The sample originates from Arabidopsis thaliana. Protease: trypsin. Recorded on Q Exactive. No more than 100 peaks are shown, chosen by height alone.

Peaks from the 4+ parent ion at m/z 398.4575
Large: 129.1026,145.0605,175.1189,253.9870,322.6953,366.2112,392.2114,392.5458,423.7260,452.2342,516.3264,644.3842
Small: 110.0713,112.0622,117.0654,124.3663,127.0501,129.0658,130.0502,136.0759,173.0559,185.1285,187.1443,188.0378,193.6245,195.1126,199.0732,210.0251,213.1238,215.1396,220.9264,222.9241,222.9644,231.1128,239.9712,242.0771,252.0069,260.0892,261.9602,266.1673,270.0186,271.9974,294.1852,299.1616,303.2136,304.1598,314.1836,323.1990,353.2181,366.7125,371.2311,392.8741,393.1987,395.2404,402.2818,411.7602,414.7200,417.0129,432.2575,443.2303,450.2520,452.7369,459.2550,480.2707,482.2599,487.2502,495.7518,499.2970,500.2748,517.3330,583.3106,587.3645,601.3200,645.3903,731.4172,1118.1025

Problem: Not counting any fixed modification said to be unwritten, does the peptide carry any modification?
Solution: Modifications to report: none.

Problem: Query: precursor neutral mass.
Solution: Take the m/z, subtract 1.00728, multiply what remains by 4, and you get 1589.801 Da.

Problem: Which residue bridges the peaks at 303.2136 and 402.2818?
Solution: Taking the difference yields 99.0682, in agreement with valine (V), residue mass 99.0684.

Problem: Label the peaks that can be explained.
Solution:
175.1189 y(1)
303.2136 y(2)
402.2818 y(3)
516.3264 y(4)
587.3645 y(5)
294.1852 y(5)²⁺
644.3842 y(6)
322.6953 y(6)²⁺
731.4172 y(7)
366.2112 y(7)²⁺
423.7260 y(8)²⁺
452.2342 y(9)²⁺
495.7518 y(10)²⁺
371.2311 b(3)
500.2748 b(4)
601.3200 b(5)
499.2970 y(4)-NH3
314.1836 y(6)-NH3²⁺
414.7200 y(8)-H2O²⁺
443.2303 y(9)-H2O²⁺
353.2181 b(3)-H2O
482.2599 b(4)-H2O
583.3106 b(5)-H2O
117.0654 internal SG-CO
127.0501 internal SG-H2O
129.0658 internal GA
145.0605 internal SG
173.0559 internal GD
242.0771 internal SGD-H2O
260.0892 internal SGD
323.1990 y(6)²⁺ iso1
366.7125 y(7)²⁺ iso1
452.7369 y(9)²⁺ iso1
517.3330 y(4) iso1
645.3903 y(6) iso1

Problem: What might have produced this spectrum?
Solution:
* KLEETSGDSGANVKR - 99%

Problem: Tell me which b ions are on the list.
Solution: b3, b4 and b5.